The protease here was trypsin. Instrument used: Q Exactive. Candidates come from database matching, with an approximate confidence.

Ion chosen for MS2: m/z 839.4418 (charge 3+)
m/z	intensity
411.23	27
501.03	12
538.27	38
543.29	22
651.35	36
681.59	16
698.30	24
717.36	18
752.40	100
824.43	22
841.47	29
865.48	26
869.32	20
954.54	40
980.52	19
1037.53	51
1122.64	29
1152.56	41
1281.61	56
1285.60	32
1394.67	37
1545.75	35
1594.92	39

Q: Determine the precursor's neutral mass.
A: It comes to 2515.304 Da, via (m/z − 1.00728) × 3.

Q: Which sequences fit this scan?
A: LALNPFGQIPALEDGDLTLFESR, probability 0.99

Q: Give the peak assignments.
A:
y4: 538.27
y5: 651.35
y6: 752.40
y7: 865.48
y8: 980.52
y9: 1037.53
y10: 1152.56
y11: 1281.61
y12: 1394.67
b8: 841.47
b9: 954.54
b11: 1122.64
y14-NH3: 1545.75
b8-NH3: 824.43

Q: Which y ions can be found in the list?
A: y4, y5, y6, y7, y8, y9, y10, y11 and y12.

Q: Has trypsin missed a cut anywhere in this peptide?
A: The peptide contains none.